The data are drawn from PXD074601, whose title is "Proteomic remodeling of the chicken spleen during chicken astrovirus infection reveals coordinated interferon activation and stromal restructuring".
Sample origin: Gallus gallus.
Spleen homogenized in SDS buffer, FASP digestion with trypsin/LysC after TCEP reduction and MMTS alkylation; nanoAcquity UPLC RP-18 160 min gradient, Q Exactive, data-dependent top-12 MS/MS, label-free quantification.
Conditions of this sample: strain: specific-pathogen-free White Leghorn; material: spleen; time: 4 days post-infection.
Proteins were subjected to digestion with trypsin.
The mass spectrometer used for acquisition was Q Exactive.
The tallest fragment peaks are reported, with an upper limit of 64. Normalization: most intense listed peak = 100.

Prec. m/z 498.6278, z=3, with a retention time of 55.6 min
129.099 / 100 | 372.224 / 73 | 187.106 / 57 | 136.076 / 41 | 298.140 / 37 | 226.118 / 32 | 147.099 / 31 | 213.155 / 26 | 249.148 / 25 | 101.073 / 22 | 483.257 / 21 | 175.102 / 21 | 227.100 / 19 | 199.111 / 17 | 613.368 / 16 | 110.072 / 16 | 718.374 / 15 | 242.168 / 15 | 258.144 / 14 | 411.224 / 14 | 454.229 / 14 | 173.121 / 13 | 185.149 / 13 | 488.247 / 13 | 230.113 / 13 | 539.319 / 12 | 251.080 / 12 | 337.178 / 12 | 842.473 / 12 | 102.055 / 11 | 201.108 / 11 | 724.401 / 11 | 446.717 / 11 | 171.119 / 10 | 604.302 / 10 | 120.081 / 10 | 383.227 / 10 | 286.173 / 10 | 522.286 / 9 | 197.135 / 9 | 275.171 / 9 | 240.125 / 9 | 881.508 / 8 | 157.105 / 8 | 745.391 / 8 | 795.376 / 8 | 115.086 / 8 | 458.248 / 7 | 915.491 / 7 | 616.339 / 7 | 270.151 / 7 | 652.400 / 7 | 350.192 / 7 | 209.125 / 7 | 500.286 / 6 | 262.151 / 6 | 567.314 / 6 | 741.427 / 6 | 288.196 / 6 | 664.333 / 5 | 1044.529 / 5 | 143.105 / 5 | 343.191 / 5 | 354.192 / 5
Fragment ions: {"y_2": 275.171, "y_3": 372.224, "y_4": 500.286, "y_5": 613.368, "y_6": 741.427, "y_7": 842.473, "b_5": 539.319, "b_6": 652.400, "b_8": 881.508, "y_2-NH3": 258.144, "y_4-NH3": 483.257, "y_6-NH3": 724.401, "PEA internal": 298.140, "PEAI internal": 411.224, "imm. E": 102.055}
Shortlist:
* LKPEAITQIQPQK | high
Mods: none; Elemental formula: C67H116N18O20; Monoisotopic mass: 1492.8613 Da; Matched intensity: 26%; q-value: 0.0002; Protein match: Integrin beta-1 (ITGB1, P07228); Position in protein: 110-122; Measured neutral mass: 1492.862 Da; Order taken from the database: L1-A5, Q12-K13